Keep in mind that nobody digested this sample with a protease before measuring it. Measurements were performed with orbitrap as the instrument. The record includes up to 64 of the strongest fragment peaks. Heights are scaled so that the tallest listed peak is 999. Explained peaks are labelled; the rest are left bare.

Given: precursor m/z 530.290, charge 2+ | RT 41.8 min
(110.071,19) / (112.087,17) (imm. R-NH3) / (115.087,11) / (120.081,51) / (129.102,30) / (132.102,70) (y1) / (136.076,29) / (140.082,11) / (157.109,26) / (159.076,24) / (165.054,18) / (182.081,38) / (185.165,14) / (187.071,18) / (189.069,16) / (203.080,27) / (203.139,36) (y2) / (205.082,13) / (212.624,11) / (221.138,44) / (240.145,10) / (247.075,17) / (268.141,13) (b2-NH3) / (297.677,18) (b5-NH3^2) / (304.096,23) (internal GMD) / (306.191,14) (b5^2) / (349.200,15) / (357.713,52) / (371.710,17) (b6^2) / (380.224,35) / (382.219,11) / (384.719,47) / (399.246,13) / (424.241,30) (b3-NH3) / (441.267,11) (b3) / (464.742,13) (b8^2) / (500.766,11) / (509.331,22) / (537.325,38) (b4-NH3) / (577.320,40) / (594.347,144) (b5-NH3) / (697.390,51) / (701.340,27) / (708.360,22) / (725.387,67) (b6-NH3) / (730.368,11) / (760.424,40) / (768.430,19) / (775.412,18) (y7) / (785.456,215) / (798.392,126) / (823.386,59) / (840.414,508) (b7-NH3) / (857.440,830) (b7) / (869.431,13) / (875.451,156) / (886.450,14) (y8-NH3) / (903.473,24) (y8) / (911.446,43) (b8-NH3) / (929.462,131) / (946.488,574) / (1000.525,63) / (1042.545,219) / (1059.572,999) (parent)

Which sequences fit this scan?
RQRLGMDAL (prob. 99%)

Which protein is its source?
X-box-binding protein 1 (XBP1, P17861), residues 134 to 142.

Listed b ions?
b3, b5, b6, b7 and b8.

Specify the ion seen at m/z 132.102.
m/z 132.102 = y1; the last residue (L), charge 1+.